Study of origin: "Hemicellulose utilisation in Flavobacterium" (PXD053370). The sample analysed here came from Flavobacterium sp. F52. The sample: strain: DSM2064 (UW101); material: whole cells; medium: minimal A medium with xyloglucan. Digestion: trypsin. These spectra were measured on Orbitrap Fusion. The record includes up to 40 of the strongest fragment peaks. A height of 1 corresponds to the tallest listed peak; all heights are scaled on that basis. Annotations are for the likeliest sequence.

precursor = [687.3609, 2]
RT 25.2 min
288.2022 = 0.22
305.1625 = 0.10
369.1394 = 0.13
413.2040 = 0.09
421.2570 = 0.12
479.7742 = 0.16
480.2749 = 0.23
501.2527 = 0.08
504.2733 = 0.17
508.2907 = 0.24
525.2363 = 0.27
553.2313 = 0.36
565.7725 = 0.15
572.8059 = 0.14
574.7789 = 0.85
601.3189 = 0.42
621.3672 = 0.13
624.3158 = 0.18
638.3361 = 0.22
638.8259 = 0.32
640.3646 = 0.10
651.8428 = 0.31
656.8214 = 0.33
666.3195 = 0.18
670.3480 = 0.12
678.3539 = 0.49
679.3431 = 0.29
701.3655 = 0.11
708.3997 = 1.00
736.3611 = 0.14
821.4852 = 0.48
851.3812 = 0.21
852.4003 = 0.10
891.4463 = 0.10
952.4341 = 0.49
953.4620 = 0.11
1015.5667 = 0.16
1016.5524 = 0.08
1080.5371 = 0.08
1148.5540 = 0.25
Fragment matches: 305.1625 y2-NH3, 421.2570 y3, 479.7742 y8^2+, 508.2907 y9^2+, 525.2363 a6, 553.2313 b6, 572.8059 y10^2+, 601.3189 y11^2+, 621.3672 y5, 651.8428 y12^2+, 666.3195 b7, 678.3539 prec-H2O^2+, 708.3997 y6, 821.4852 y7, 953.4620 b10, 1015.5667 y9
Best hit: ATGEGHISSIVFR 0.99
Bonds covered: 9 of 12
Precursor neutral mass: 1372.707 Da